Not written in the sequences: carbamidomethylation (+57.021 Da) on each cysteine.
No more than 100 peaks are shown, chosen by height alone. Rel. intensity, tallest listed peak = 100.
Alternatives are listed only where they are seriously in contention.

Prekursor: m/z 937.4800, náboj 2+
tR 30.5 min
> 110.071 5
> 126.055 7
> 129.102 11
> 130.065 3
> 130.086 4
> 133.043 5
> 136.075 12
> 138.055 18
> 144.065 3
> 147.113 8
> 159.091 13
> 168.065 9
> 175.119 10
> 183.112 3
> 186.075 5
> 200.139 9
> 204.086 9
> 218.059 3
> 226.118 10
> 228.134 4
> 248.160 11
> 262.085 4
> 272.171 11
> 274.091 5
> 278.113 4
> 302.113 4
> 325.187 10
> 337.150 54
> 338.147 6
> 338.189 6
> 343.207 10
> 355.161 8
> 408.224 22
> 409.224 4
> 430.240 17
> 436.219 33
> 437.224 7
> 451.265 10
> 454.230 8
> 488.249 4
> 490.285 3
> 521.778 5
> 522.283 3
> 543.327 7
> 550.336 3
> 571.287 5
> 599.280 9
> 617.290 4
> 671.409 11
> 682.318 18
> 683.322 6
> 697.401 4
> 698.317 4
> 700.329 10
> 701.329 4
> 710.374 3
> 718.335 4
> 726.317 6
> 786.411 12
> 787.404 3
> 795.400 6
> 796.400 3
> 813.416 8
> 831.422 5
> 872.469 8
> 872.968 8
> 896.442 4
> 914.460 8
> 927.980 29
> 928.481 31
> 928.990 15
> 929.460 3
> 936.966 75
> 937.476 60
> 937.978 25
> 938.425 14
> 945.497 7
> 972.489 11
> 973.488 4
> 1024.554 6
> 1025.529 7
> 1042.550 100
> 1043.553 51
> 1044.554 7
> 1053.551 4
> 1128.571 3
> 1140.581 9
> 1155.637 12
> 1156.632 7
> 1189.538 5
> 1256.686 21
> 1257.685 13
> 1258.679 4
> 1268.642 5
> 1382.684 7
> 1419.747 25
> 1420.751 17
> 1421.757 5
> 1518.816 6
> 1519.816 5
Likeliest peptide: EPQVYTLPPSRDELTK at M+1 - 90%
Modifications: none
Cleavages seen: 12 of 15
Labelled peaks:
147.113,y1
248.160,y2
490.285,y4
945.497,y8
1042.550,y9
521.778,y9^2+
1155.637,y10
1256.686,y11
1419.747,y12
710.374,y12^2+
1518.816,y13
872.469,y15^2+
355.161,b3
454.230,b4
617.290,b5
718.335,b6
831.422,b7
1025.529,b9
1268.642,b11
813.416,b14^2+
129.102,y1-H2O
130.086,y1-NH3
1024.554,y9-H2O
337.150,b3-H2O
436.219,b4-H2O
599.280,b5-H2O
700.329,b6-H2O
927.980,precursor-H2O^2+
200.139,QV-CO internal
226.118,PQ internal
228.134,QV internal
325.187,PQV internal
488.249,PQVY internal
682.318,PPSRDE internal
136.075,Imm-Y
437.224,b4-H2O isotope
522.283,y9^2+ isotope
683.322,PPSRDE internal isotope
701.329,b6-H2O isotope
872.968,y15^2+ isotope
928.481,precursor-H2O^2+ isotope
928.990,precursor-H2O^2+ 2nd isotope
1043.553,y9 isotope
1044.554,y9 2nd isotope
1156.632,y10 isotope
1257.685,y11 isotope
1258.679,y11 2nd isotope
1420.751,y12 isotope
1421.757,y12 2nd isotope
1519.816,y13 isotope

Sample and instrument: The material is from Homo sapiens. Experimental condition: material: urine; clinical group: healthy; extract: protein fraction (ultrafiltration retentate, digested); fraction: fraction 6; method: LC-MS/MS, Q Exactive. MS2 fragmentation method: HCD.